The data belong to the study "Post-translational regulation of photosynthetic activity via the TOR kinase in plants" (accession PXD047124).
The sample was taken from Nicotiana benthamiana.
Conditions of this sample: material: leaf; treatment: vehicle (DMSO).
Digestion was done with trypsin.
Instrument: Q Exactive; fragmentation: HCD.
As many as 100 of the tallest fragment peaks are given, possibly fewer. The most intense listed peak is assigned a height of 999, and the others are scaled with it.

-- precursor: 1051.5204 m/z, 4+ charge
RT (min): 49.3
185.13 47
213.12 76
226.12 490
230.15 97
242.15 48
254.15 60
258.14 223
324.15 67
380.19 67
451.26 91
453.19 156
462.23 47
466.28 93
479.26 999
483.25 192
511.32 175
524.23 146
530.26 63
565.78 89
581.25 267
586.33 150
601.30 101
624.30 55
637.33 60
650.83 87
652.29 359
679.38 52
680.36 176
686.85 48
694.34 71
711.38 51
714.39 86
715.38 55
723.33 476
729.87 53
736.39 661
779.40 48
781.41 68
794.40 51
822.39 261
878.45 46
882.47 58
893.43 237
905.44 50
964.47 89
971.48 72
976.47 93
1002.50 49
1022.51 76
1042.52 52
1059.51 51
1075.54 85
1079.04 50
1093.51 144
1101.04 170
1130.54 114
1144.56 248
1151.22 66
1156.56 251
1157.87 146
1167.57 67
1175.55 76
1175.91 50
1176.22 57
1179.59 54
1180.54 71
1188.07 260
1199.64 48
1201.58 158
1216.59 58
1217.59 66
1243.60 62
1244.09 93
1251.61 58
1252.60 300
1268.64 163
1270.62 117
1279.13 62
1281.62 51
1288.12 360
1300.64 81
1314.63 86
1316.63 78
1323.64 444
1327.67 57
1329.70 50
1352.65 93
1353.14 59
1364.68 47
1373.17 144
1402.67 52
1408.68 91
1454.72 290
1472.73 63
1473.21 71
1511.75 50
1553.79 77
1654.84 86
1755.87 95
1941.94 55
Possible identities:
- (+57.02)-VTPQPGVPPEEAGAAVAAESSTGTWTTVWTDGLTSLDRYK: likely, 65%
- something else: unlikely, 35%
Observed mass: 4202.052 Da
Peak identities: {"y3": 466.28, "y6": 781.41, "y7": 882.47, "y11": 1268.64, "y12": 1454.72, "y13": 1553.79, "y14": 1654.84, "y15": 1755.87, "y15 2+": 878.45, "y16": 1941.94, "y16 2+": 971.48, "y19 2+": 1101.04, "y20 2+": 1144.56, "y21 2+": 1188.07, "y22 2+": 1252.60, "y23 2+": 1288.12, "y24 2+": 1323.64, "y25 2+": 1373.17, "y26 2+": 1408.68, "y28 2+": 1472.73, "y33 3+": 1156.56, "b2": 258.14, "b4": 483.25, "b6": 637.33, "b7": 736.39, "b13": 1316.63, "y11-NH3": 1251.61, "y22-H2O 2+": 1243.60, "y22-NH3 2+": 1244.09, "y23-H2O 2+": 1279.13, "y24-H2O 2+": 1314.63, "b10-NH3": 1042.52, "a2": 230.15, "internal PQ": 226.12, "internal AAV": 242.15, "internal PGV": 254.15, "internal PPE": 324.15, "internal PQPG": 380.19, "internal PPEE": 453.19, "internal PQPGV": 479.26, "internal PPEEA": 524.23}